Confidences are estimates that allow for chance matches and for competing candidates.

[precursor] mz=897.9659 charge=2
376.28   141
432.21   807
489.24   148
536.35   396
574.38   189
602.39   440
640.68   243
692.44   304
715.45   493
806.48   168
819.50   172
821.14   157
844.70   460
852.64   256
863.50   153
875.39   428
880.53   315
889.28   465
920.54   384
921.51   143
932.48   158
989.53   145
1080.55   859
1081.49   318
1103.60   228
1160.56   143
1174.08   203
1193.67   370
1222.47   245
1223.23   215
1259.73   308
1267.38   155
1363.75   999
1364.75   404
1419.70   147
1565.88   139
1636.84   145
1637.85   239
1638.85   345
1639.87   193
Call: [TMT6plex]-SN[Deamidated]GLIC[Carbamidomethyl]GGNGVC[Carbamidomethyl]K[TMT6plex]
Confidence: 98%
Mods: a TMT 6/10/11-plex tag on the N-terminus, deamidation on N2, carbamidomethylation on C6, carbamidomethylation on C12 and a TMT 6/10/11-plex tag on K13
Molecular formula: C68[13C]8H129N19[15N]2O24S2
Theoretical neutral mass: 1793.9170 Da
Error: +0.1 ppm
Explained intensity: 72%
Bond coverage: 11 of 12
Peak identities:
376.28,y1
432.21,b2
489.24,b3
536.35,y2
574.38,a4
602.39,b4
692.44,y4
715.45,b5
806.48,y5
863.50,y6
875.39,b6
889.28,parent-H2O^2
920.54,y7
921.51,y7+i
932.48,b7
989.53,b8
1080.55,y8
1081.49,y8+i
1103.60,b9
1160.56,b10
1193.67,y9
1259.73,b11
1363.75,y11
1364.75,y11+i
1419.70,b12

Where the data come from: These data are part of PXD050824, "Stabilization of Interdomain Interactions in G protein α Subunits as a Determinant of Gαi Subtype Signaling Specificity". Origin (species): Homo sapiens. Digestion was done with trypsin. MS instrument: Orbitrap Fusion | fragmentation: CID. The fragment scans are low resolution (about ±0.5 m/z).